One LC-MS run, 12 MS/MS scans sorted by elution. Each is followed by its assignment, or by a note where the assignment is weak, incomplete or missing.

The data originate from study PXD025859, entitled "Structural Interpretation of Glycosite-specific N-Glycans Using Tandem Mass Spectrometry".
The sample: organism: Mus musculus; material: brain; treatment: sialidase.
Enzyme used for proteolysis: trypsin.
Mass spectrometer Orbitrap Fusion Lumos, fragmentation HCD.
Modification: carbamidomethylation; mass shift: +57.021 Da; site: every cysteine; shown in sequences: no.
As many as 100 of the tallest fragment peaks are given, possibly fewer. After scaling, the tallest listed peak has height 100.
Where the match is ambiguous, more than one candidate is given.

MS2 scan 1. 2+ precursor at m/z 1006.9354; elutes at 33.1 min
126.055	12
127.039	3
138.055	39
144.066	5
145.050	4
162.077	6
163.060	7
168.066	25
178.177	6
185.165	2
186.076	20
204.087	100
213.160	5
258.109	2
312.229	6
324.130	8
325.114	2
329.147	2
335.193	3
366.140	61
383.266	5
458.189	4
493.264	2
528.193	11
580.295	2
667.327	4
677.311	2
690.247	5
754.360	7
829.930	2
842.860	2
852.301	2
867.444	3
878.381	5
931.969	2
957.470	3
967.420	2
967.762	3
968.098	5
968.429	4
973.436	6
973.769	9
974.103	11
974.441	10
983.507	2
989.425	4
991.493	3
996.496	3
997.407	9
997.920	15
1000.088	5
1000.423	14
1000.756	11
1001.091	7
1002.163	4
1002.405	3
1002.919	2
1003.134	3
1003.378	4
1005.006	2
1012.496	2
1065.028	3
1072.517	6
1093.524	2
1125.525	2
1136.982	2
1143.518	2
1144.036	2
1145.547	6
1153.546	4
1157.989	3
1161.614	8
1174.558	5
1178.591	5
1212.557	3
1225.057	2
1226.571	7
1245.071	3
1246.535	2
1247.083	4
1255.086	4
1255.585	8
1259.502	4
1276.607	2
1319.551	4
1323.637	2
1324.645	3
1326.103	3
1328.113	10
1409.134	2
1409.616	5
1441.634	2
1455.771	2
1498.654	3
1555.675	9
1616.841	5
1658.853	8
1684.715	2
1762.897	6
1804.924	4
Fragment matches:
335.193 y3 +STK
493.264 y5 +SA
580.295 y6 +S
667.327 y7 +S
754.360 y8 +S
867.444 y9 +L
996.496 y10 +Q[Deamidated]
1125.525 y11 +E
1212.557 y12 +S
1441.634 y14 +DN
1498.654 y15 +G
1555.675 y16 +G
1684.715 y17 +E
842.860 y17++
878.381 y18++ +A
258.109 b3 +GAE
329.147 b4 +A
458.189 b5 +E
1259.502 b13
997.920 p-H2O++
Proposed sequence: GAEAEGGDNSEQ[Deamidated]LSSSSASTK
Reliability: probable, 90%
Explained intensity: 12%
Bond coverage: 14 of 20
Taxon: Mus musculus

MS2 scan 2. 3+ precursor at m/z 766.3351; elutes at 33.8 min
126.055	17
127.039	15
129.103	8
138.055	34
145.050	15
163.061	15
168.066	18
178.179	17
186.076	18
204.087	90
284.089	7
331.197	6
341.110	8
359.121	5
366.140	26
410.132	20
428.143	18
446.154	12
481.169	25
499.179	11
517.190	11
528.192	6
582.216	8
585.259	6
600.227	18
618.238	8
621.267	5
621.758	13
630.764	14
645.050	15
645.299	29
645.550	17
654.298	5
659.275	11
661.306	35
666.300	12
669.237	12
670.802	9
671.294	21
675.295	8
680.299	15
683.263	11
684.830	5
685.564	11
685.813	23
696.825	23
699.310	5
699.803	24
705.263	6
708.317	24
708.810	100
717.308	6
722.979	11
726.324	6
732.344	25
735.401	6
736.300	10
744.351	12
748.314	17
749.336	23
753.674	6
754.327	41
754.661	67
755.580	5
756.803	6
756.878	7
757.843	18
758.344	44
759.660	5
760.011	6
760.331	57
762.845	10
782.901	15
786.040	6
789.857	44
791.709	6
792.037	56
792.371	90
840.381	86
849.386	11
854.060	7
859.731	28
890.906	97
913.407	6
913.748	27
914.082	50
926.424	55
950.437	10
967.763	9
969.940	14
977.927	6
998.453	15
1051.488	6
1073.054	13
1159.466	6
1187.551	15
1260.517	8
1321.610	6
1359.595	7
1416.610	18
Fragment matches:
331.197 y3 +PSK
1321.610 y12
661.306 y12++
696.825 y13++ +A
732.344 y14++ +A
789.857 y15++ +D
840.381 y16++ +T
890.906 y17++ +T
926.424 y18++ +A
969.940 y19++ +S
998.453 y20++ +G
359.121 b4
446.154 b5 +S
517.190 b6 +A
618.238 b7 +T
129.103 y1-H2O
284.089 b3-H2O
341.110 b4-H2O
428.143 b5-H2O
499.179 b6-H2O
600.227 b7-H2O
760.331 p-H2O+++
Proposed sequence: EGDGSATTDAAPATS[Phospho]PKAEEPSK
Reliability: favoured, 70%
Alternatives: EGDGSATTDAAPAT[Phospho]SPKAEEPSK - outside chance, 15%
These differ only in where the modification sits.
Taxon: Mus musculus

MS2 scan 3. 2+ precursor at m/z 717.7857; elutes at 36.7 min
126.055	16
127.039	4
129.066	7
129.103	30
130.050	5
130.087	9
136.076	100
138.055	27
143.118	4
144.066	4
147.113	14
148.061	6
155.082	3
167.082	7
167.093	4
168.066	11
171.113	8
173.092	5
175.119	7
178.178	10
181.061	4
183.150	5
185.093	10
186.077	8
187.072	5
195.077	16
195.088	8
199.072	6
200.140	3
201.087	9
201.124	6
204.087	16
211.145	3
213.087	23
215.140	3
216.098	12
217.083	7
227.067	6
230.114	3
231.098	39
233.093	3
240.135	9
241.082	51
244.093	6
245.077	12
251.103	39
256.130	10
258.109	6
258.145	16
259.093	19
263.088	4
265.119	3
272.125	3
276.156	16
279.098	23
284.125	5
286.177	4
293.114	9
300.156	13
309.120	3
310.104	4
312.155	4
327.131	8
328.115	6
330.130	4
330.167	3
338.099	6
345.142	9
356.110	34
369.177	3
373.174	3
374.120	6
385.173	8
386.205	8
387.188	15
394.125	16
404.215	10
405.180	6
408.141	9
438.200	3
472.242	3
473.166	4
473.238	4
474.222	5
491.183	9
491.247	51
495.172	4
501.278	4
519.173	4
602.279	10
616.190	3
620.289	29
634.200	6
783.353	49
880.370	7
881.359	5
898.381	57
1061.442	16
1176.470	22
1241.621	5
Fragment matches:
147.113 y1 +K
276.156 y2 +E
404.215 y3 +Q
491.247 y4 +S
620.289 y5 +E
783.353 y6 +Y
898.381 y7 +D
1061.442 y8 +Y
1176.470 y9 +D
259.093 b2 +EE
374.120 b3 +D
129.103 y1-H2O
130.087 y1-NH3
258.145 y2-H2O
386.205 y3-H2O
387.188 y3-NH3
473.238 y4-H2O
474.222 y4-NH3
602.279 y5-H2O
880.370 y7-H2O
881.359 y7-NH3
241.082 b2-H2O
356.110 b3-H2O
519.173 b4-H2O
634.200 b5-H2O
231.098 a2
199.072 int. ES-H2O
216.098 int. SQ
217.083 int. ES
227.067 int. ED-H2O
230.114 int. QE-CO
245.077 int. ED
251.103 int. DY-CO
258.109 int. QE
265.119 int. YE-CO
279.098 int. DY
293.114 int. YE
327.131 int. ESQ-H2O
345.142 int. ESQ
394.125 int. DYD
408.141 int. EDY
495.172 int. DYES
136.076 Y immonium
Proposed sequence: EEDYDYESQEK
Reliability: secure, 99%
Explained intensity: 68%
Bond coverage: 9 of 10
Taxon: Mus musculus

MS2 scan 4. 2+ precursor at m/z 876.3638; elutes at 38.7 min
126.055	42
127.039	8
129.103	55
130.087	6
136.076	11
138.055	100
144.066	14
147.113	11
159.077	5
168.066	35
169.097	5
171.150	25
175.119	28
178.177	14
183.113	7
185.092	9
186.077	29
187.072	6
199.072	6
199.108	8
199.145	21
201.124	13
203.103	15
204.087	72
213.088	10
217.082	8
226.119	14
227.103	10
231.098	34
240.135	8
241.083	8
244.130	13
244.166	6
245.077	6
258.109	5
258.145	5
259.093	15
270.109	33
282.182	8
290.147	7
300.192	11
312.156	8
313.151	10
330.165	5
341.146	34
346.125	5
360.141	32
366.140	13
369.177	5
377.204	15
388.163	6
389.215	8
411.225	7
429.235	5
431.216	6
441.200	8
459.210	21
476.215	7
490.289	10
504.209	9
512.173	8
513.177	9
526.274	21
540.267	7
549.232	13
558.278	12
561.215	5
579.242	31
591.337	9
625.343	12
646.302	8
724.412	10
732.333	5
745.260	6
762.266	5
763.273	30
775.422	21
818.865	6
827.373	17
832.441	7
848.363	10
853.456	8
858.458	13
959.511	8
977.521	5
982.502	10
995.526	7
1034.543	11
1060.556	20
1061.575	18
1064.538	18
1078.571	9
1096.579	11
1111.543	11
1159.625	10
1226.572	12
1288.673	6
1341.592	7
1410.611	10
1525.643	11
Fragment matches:
175.119 y1 +R
290.147 y2 +D
389.215 y3 +V
526.274 y4 +H
625.343 y5 +V
724.412 y6 +V
853.456 y7 +E
982.502 y8 +E
1111.543 y9 +E
1226.572 y10 +D
1341.592 y11 +D
244.130 b2 +KD
1410.611 y12-H3PO4
1525.643 y13-H3PO4
226.119 b2-H2O
227.103 b2-NH3
313.151 b3-H3PO4
827.373 p-H3PO4++
Proposed sequence: KDS[Phospho]DDEEEVVHVDR
Reliability: secure, 99%
Explained intensity: 15%
Bond coverage: 12 of 13

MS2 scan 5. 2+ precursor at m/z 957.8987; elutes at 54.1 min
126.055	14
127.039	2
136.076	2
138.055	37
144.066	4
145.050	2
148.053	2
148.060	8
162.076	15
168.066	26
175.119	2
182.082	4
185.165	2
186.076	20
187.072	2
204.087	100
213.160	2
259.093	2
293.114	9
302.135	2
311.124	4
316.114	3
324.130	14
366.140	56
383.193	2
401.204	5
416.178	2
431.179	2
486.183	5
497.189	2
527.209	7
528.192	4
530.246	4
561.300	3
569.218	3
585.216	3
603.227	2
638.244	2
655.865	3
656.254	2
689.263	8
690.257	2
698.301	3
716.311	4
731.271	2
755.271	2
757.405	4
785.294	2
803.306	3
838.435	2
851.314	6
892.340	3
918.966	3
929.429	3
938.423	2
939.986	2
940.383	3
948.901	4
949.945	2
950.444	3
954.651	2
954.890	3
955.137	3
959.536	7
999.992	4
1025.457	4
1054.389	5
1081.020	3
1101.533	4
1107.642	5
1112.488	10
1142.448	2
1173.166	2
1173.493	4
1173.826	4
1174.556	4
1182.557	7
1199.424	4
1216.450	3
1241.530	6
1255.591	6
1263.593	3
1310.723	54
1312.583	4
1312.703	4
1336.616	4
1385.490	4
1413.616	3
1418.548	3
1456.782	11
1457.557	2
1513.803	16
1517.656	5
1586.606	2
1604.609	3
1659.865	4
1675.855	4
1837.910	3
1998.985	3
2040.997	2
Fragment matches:
175.119 y1 +R
561.300 y5
938.423 y8 +DDF
1025.457 y9 +S
1112.488 y10 +S
1241.530 y11 +E
1413.616 y13 +TA
259.093 b2 +EQ[Deamidated]
603.227 b5 +QDT
803.306 b7 +AE
698.301 y13-H2O++
585.216 b5-H2O
656.254 b6-H2O
785.294 b7-H2O
Proposed sequence: EQ[Deamidated]QDTAESSDDFGSQ[Deamidated]LR
Reliability: probable, 85%
Explained intensity: 7%
Bond coverage: 9 of 16

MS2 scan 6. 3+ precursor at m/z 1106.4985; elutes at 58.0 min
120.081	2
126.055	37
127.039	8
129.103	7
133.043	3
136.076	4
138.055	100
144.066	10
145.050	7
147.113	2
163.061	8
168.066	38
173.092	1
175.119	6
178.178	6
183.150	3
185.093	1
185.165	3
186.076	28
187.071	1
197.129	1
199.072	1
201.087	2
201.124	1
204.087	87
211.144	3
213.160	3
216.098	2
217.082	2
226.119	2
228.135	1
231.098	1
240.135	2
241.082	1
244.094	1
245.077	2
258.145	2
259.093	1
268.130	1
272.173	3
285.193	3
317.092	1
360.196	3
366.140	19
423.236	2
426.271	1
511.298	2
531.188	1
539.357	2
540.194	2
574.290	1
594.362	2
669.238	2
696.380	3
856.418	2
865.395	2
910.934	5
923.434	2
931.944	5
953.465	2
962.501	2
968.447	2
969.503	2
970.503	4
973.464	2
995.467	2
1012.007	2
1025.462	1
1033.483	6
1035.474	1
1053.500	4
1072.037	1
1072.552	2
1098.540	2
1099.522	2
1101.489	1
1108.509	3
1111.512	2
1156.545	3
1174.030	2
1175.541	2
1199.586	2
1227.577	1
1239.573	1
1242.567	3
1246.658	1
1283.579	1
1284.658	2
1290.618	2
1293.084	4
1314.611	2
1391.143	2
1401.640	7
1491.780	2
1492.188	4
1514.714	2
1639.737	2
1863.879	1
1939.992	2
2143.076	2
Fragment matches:
175.119 y1 +R
574.290 y10++
910.934 y17++
1053.500 y20++ +GIN[Deamidated]
1175.541 y22++ +EN[Deamidated]
1239.573 y23++ +K
1391.143 y26++ +SDT
216.098 b2 +SQ
968.447 b9
973.464 y9-H2O
199.072 b2-NH3
136.076 Y immonium
Proposed sequence: SQGTYSDTKEN[Deamidated]GIN[Deamidated]GELTSADRETAEEVSAR
Reliability: uncertain, 60%

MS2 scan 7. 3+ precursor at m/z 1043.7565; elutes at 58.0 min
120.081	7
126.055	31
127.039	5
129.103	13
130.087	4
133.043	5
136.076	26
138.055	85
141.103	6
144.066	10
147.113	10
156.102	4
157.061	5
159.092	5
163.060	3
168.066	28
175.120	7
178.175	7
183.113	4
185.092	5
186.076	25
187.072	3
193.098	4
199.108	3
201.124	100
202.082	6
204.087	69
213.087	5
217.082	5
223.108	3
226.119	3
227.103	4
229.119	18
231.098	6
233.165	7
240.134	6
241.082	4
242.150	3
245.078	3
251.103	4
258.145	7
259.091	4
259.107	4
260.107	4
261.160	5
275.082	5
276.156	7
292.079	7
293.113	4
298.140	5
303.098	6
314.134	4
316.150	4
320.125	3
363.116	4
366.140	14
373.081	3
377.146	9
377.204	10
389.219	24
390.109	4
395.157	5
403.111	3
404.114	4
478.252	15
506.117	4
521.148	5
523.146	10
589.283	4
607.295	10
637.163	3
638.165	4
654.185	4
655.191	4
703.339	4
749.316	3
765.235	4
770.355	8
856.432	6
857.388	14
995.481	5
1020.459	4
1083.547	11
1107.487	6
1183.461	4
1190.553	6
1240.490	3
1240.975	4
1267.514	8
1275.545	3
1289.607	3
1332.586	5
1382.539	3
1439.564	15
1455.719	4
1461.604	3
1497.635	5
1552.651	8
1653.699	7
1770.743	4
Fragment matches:
147.113 y1 +K
276.156 y2 +E
377.204 y3 +T
478.252 y4 +T
607.295 y5 +E
770.355 y6 +Y
857.388 y7 +S
1020.459 y8 +Y
1107.487 y9 +S
1267.514 y10 +C
1382.539 y11 +D
1439.564 y12 +G
1552.651 y13 +L
1653.699 y14 +T
1240.490 y22++
229.119 b2 +DI
316.150 b3 +S
129.103 y1-H2O
130.087 y1-NH3
258.145 y2-H2O
589.283 y5-H2O
298.140 b3-H2O
201.124 a2
259.107 int. SNG
133.043 C(cam) immonium
136.076 Y immonium
Proposed sequence: DISNGYDDTEDGGHTLGDCSYSYETTEK
Reliability: secure, 99%
Explained intensity: 35%
Bond coverage: 17 of 27
Taxon: Mus musculus

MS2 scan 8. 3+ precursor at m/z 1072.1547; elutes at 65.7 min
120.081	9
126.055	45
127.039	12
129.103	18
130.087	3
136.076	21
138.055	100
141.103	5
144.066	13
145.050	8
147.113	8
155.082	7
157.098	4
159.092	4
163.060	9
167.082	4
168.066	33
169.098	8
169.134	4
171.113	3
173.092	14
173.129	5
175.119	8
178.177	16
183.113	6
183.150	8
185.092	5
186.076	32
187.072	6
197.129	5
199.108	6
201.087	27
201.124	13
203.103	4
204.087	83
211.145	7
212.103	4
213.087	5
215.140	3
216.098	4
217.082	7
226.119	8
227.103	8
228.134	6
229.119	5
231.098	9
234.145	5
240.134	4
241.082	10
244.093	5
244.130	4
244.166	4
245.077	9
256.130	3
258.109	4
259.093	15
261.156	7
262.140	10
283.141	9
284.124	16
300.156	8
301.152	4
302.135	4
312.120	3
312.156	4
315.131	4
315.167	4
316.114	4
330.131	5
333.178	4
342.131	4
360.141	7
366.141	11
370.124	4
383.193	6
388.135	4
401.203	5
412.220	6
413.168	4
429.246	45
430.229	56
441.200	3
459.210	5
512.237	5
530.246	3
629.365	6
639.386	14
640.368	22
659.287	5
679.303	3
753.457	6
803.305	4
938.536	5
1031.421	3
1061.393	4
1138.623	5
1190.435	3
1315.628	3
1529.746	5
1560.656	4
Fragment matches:
147.113 y1 +K
262.140 y2 +N[Deamidated]
333.178 y3 +A
430.229 y4 +P
640.368 y6 +PI
753.457 y7 +L
938.536 y9 +NA
201.087 b2 +AE
300.156 b3 +V
401.203 b4 +T
530.246 b5 +E
659.287 b6 +E
1560.656 b14
129.103 y1-H2O
130.087 y1-NH3
244.130 y2-H2O
315.167 y3-H2O
412.220 y4-H2O
383.193 b4-H2O
512.237 b5-H2O
173.092 a2
Proposed sequence: AEVTEEVEDGKEEDEEEEAENALPIPAN[Deamidated]K
Reliability: probable, 95%
Explained intensity: 22%
Bond coverage: 13 of 28
Taxon: Mus musculus

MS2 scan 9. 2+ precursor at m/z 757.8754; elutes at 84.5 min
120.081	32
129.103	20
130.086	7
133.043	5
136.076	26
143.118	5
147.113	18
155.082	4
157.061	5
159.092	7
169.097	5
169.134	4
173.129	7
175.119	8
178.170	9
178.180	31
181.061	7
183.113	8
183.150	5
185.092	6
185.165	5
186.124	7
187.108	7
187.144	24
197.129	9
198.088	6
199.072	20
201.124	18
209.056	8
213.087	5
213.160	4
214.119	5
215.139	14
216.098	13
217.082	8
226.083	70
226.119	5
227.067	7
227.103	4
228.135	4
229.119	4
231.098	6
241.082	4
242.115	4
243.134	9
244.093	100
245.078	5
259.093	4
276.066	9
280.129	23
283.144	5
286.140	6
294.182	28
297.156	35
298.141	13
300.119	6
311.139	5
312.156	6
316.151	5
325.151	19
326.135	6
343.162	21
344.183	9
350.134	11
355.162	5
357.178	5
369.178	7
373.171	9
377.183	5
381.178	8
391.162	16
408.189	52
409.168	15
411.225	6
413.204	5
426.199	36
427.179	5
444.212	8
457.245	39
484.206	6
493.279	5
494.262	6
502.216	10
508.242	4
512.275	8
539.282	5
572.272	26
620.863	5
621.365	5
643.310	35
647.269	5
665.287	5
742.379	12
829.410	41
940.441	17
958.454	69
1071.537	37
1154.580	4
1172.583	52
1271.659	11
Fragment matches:
147.113 y1 +K
294.182 y2 +F
457.245 y3 +Y
572.272 y4 +D
643.310 y5 +A
742.379 y6 +V
829.410 y7 +S
958.454 y8 +E
1071.537 y9 +I
1172.583 y10 +T
1271.659 y11 +V
244.093 b2 +EN
343.162 b3 +V
444.212 b4 +T
129.103 y1-H2O
130.086 y1-NH3
940.441 y8-H2O
1154.580 y10-H2O
226.083 b2-H2O
227.067 b2-NH3
325.151 b3-H2O
326.135 b3-NH3
426.199 b4-H2O
427.179 b4-NH3
539.282 b5-H2O
216.098 a2
169.097 int. SV-H2O
173.129 int. VT-CO
183.113 int. VT-H2O
186.124 int. NV-CO
187.108 int. SV
187.144 int. TI-CO
197.129 int. TI-H2O
199.072 int. ES-H2O
201.124 int. VT
214.119 int. NV
215.139 int. TI
217.082 int. ES
243.134 int. IE
283.144 int. YF-CO
286.140 int. VAD
298.141 int. ESV-H2O
311.139 int. YF
316.151 int. ESV
344.183 int. TIE
350.134 int. ADY
373.171 int. SVAD
120.081 F immonium
136.076 Y immonium
Proposed sequence: ENVTIESVADYFK
Reliability: secure, 99%
Explained intensity: 69%
Bond coverage: 11 of 12

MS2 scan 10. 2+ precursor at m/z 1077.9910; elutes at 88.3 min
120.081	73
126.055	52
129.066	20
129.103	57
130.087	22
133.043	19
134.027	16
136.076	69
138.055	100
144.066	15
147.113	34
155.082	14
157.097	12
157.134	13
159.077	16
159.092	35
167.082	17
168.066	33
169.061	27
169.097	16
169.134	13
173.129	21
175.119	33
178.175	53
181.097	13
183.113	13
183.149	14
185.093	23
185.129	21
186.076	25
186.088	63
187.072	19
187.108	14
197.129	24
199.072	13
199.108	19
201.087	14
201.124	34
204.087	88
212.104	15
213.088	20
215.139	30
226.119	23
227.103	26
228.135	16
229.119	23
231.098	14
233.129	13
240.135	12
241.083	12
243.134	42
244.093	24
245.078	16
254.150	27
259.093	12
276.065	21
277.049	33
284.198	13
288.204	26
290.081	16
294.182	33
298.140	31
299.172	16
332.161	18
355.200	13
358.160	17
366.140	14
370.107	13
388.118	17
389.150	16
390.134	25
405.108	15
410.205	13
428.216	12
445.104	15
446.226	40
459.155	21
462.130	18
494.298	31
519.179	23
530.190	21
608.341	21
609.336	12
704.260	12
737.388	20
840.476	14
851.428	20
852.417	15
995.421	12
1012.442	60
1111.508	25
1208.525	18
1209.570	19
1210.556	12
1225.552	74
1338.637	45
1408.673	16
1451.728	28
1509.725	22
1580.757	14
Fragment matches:
147.113 y1 +K
294.182 y2 +F
494.298 y4 +SL
608.341 y5 +N
737.388 y6 +E
852.417 y7 +N[Deamidated]
1012.442 y8 +C
1111.508 y9 +V
1225.552 y10 +N
1338.637 y11 +I
1451.728 y12 +L
1580.757 y13 +E
187.072 b2 +GQ[Deamidated]
462.130 b4 +CD
704.260 b6 +LE
129.103 y1-H2O
130.087 y1-NH3
995.421 y8-NH3
1208.525 y10-NH3
169.061 b2-H2O
445.104 b4-NH3
159.077 a2
358.160 int. DLE
389.150 int. CDL
405.108 int. Q[Deamidated]CD
120.081 F immonium
133.043 C(cam) immonium
Proposed sequence: GQ[Deamidated]CDLELINVCN[Deamidated]ENSLFK
Reliability: favoured, 80%

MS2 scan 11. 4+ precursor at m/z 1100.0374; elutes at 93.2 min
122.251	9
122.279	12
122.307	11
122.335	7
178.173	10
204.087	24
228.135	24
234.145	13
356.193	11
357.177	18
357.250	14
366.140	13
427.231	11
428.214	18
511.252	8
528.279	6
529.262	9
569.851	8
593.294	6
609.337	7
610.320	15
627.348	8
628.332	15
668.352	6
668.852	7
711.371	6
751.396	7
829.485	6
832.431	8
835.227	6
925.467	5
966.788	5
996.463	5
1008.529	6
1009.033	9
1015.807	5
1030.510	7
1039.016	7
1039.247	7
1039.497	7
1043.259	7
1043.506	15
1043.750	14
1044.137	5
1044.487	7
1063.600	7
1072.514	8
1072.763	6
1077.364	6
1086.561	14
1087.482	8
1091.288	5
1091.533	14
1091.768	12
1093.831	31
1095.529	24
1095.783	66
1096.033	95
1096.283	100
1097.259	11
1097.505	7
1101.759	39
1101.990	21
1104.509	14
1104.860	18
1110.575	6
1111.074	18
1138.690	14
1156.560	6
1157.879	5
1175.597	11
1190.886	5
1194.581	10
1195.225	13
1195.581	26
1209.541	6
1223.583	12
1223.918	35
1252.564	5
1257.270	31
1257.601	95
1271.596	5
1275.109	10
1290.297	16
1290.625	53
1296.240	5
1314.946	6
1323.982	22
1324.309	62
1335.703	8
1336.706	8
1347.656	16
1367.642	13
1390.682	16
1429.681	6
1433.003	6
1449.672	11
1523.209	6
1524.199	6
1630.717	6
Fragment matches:
357.250 y3 +PLK
829.485 y7
1138.690 y10 +PIV
569.851 y10++
1030.510 y18++
1275.109 y22++
1367.642 y24++ +GQ
1104.509 y29+++
1156.560 y30+++ +R
1194.581 y31+++ +N
1223.583 y32+++ +S
1257.270 y33+++ +T
1290.297 y34+++ +V
1323.982 y35+++ +T
1347.656 y36+++ +A
1390.682 y37+++ +Q[Deamidated]
1043.259 y37++++
228.135 b2 +LN
357.177 b3 +Q[Deamidated]
428.214 b4 +A
529.262 b5 +T
628.332 b6 +V
1086.561 b10
832.431 b15++
511.252 b5-H2O
610.320 b6-H2O
711.371 b7-H2O
1335.703 b13-H2O
1336.706 b13-NH3
668.352 b13-H2O++
668.852 b13-NH3++
996.463 b18-NH3++
1039.497 b19-H2O++
1095.529 p-H2O++++
1095.783 p-NH3++++
1043.506 y37++++ isotope
1043.750 y37++++ 2nd isotope
1096.033 p-NH3++++ isotope
1096.283 p-NH3++++ 2nd isotope
1223.918 y32+++ isotope
1257.601 y33+++ isotope
1290.625 y34+++ isotope
1324.309 y35+++ isotope
Proposed sequence: LNQ[Deamidated]ATVTSNRPGLFYGQCSEICGSN[Deamidated]HSFMPIVLEMVPLK
Reliability: uncertain, 55%
Alternatives: LNQ[Deamidated]ATVTSNRPGLFYGQ[Deamidated]CSEICGSNHSFMPIVLEMVPLK - outside chance, 15%; LNQATVTSN[Deamidated]RPGLFYGQCSEICGSN[Deamidated]HSFMPIVLEMVPLK - outside chance, 5%
These differ only in where the modification sits.

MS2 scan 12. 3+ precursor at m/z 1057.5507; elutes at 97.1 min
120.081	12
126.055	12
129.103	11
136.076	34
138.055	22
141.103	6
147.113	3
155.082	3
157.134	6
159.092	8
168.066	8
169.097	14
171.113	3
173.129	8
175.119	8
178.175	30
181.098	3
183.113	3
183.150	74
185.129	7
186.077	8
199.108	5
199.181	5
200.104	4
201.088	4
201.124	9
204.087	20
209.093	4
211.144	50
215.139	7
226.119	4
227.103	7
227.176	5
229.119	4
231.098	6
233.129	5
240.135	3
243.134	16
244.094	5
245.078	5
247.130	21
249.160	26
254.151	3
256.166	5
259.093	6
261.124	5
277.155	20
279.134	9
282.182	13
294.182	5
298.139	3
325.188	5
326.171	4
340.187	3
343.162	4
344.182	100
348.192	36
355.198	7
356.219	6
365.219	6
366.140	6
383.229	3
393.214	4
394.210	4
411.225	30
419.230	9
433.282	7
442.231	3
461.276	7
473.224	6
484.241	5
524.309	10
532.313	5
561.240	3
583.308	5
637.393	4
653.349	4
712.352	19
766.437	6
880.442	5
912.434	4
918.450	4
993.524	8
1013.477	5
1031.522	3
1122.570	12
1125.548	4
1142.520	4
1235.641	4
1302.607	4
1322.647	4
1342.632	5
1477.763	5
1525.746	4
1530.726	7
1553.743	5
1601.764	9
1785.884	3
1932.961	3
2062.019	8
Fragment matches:
247.130 y2 +ID
344.182 y3 +P
473.224 y4 +E
277.155 b2 +YI
348.192 b3 +A
461.276 b4 +I
532.313 b5 +A
2062.019 b19
1031.522 b19++
229.119 y2-H2O
326.171 y3-H2O
249.160 a2
433.282 a4
256.166 int. AIA
282.182 int. PAL
298.139 int. AEP
340.187 int. LEP
355.198 int. PEK
356.219 int. LEL
411.225 int. EPAL
484.241 int. EPEK
524.309 int. PALEL
583.308 int. PEKEV
637.393 int. PALELL
712.352 int. PEKEVE
136.076 Y immonium
Proposed sequence: YIAIASTTVETAEPEKEVEPALELLEPID
Reliability: probable, 90%
Explained intensity: 39%
Bond coverage: 8 of 28
Taxon: Mus musculus